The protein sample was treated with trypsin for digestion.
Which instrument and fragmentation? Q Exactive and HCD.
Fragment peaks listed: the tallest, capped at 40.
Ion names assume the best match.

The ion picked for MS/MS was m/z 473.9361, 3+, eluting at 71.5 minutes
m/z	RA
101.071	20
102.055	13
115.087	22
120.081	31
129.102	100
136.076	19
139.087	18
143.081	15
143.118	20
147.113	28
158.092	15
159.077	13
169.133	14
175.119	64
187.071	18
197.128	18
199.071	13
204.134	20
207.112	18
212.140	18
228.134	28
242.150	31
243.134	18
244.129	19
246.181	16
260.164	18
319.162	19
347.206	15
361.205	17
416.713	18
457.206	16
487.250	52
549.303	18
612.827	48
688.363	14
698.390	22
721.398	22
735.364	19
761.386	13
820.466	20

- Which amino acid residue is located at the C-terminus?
  K, lysine.

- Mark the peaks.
    147.113 y1
  204.134 y2
  319.162 y3
  487.250 y5
  244.129 y5^2
  721.398 b6
  361.205 b6^2
  820.466 b7
  129.102 y1-H2O
  102.055 imm. E

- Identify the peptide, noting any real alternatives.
  KHLNEVVIPAN[+0.9840]GK
Reliability: 0.98
Alternatives: none close